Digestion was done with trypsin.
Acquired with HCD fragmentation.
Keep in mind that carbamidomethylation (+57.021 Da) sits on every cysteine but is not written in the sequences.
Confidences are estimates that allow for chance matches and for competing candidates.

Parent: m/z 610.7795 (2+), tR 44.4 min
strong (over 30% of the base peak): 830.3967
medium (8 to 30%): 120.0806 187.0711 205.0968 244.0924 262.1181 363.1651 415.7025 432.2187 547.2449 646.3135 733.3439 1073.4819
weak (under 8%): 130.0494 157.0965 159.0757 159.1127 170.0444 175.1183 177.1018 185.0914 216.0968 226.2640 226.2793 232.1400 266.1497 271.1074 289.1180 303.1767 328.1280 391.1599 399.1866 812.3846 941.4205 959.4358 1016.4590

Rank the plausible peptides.
FGGEPSVDEAGR 99%

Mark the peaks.
175.1183 -> y1, 232.1400 -> y2, 303.1767 -> y3, 432.2187 -> y4, 547.2449 -> y5, 646.3135 -> y6, 733.3439 -> y7, 830.3967 -> y8, 415.7025 -> y8 2+, 959.4358 -> y9, 1016.4590 -> y10, 1073.4819 -> y11, 205.0968 -> b2, 262.1181 -> b3, 391.1599 -> b4, 812.3846 -> y8-H2O, 941.4205 -> y9-H2O, 177.1018 -> a2, 363.1651 -> a4, 157.0965 -> int PS-CO, 159.0757 -> int GE-CO, 185.0914 -> int PS, 187.0711 -> int GE, 244.0924 -> int GGE, 399.1866 -> int PSVD, 120.0806 -> F immonium

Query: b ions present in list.
b2, b3 and b4.

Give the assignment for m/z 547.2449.
The ion y5 accounts for m/z 547.2449: the last 5 residues (DEAGR), charge 1+.

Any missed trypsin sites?
There are none.

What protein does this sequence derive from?
Iron-sulfur cluster biosynthesis family (CHLRE_07g338350v5, A0A2K3DKE5, Chlamydomonas reinhardtii), residues 377 to 388.